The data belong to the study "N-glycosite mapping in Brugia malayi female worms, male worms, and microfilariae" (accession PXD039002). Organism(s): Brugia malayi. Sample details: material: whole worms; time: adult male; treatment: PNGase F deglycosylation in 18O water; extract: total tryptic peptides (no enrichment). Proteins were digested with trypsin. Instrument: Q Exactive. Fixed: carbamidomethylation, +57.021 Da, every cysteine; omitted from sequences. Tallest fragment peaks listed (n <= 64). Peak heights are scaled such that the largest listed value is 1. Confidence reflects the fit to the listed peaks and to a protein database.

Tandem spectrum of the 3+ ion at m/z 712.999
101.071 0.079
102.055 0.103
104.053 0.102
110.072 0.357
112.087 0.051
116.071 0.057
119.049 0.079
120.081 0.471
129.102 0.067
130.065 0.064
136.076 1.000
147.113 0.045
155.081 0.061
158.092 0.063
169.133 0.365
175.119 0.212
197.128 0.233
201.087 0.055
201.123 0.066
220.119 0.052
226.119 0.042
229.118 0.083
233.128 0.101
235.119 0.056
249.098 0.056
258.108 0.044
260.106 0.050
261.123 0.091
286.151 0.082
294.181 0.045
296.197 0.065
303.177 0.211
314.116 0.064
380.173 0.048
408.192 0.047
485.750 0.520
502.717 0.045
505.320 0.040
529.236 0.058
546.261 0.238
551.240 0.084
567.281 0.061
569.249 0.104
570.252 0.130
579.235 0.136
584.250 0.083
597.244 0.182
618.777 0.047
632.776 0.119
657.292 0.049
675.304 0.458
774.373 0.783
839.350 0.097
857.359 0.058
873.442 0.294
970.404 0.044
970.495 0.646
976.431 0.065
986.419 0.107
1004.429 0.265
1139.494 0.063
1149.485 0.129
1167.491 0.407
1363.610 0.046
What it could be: {"EAMQHPYFYPVVENEQR": "near certain, 99%"}
Mods: none; Elemental formula: C96H137N25O29S; Share of listed intensity explained: 90%; Bond coverage: 11 of 16; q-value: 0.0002; Precursor neutral mass: 2135.975 Da; Residues whose order the peaks leave open: E1-A2, M3-H5, P6-Y7, N14-E15
Fragment assignments:
136.08: imm Y
774.37: y6
970.50: y8
485.75: y8++
120.08: imm F
675.30: y5
1167.49: b9
169.13: PV-CO internal
110.07: imm H
873.44: y7
1004.43: b8
546.26: y4
197.13: PV internal
175.12: y1
303.18: y2
597.24: b5
579.24: b5-H2O
1149.49: b9-H2O
632.78: b10++
986.42: b8-H2O
569.25: a5
102.06: a1
104.05: imm M
233.13: PY-CO internal
839.35: b7-H2O
261.12: PY internal
229.12: VE internal
584.25: b9++
286.15: y2-NH3
101.07: imm Q
201.12: VE-CO internal
976.43: a8
296.20: PVV internal
314.12: b3-H2O
158.09: y1-NH3
1139.49: a9
567.28: y9++
857.36: b7
529.24: y4-NH3
235.12: HP internal
201.09: b2
112.09: imm R-NH3
260.11: MQ internal
657.29: y5-H2O
408.19: PYF internal
1363.61: b11
502.72: b8++
258.11: EQ internal